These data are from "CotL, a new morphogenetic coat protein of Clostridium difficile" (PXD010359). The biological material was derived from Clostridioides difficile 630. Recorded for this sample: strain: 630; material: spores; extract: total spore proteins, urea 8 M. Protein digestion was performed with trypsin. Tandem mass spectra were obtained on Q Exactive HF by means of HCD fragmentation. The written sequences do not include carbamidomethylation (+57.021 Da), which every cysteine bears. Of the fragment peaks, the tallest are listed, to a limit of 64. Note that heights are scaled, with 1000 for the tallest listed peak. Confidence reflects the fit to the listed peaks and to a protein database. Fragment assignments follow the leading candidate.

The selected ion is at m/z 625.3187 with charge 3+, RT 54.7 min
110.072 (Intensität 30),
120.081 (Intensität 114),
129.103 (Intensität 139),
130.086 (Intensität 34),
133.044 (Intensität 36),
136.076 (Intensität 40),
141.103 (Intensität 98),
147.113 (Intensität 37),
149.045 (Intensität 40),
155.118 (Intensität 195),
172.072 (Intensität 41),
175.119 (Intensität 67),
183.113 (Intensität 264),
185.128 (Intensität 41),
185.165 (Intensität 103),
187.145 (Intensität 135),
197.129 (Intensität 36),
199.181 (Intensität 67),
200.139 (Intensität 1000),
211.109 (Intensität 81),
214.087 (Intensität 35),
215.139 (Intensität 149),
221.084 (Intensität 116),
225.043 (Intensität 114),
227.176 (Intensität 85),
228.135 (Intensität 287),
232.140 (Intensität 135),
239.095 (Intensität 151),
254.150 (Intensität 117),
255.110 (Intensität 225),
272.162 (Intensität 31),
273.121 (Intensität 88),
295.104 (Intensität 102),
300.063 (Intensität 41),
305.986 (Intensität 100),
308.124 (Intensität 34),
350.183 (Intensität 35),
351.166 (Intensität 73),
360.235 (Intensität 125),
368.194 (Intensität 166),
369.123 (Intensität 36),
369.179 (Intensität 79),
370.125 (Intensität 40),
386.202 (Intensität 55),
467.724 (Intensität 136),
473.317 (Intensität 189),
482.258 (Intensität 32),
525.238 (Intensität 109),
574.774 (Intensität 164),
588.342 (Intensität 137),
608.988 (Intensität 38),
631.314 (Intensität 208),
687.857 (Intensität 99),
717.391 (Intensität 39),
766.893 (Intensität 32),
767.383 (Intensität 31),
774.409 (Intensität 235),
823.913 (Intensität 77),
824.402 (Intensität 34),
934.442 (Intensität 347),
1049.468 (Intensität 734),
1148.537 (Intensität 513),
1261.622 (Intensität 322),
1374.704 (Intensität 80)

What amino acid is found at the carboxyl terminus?
R (arginine).

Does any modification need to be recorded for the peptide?
No, there is none to report.

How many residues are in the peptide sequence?
17 residues.

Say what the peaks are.
133.044 is Imm-C(cam) | 172.072 is int(NG) | 175.119 is y1 | 187.145 is int(TI-CO) | 197.129 is int(TI-H2O) | 199.181 is int(IL-CO) | 200.139 is a2 | 211.109 is b2-NH3 | 215.139 is int(TI) | 227.176 is int(IL) | 228.135 is b2 | 232.140 is y2 | 254.150 is int(GTI-H2O) | 255.110 is int(NGT-H2O) | 272.162 is int(GTI) | 273.121 is int(NGT) | 360.235 is y3 | 386.202 is int(LNGT) | 467.724 is y8^2 | 473.317 is y4 | 525.238 is y9^2 | 574.774 is y10^2 | 588.342 is y5 | 631.314 is y11^2 | 687.857 is y12^2 | 717.391 is y6 | 766.893 is y14^2 | 774.409 is y7 | 823.913 is y15^2 | 934.442 is y8 | 1049.468 is y9 | 1148.537 is y10 | 1261.622 is y11 | 1374.704 is y12

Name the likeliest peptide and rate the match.
NLNGTILVDCGEDIKGR
Reliability: 0.99
Could also be: none

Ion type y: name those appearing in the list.
y1, y2, y3, y4, y5, y6, y7, y8, y9, y10, y11, y12, y14 and y15.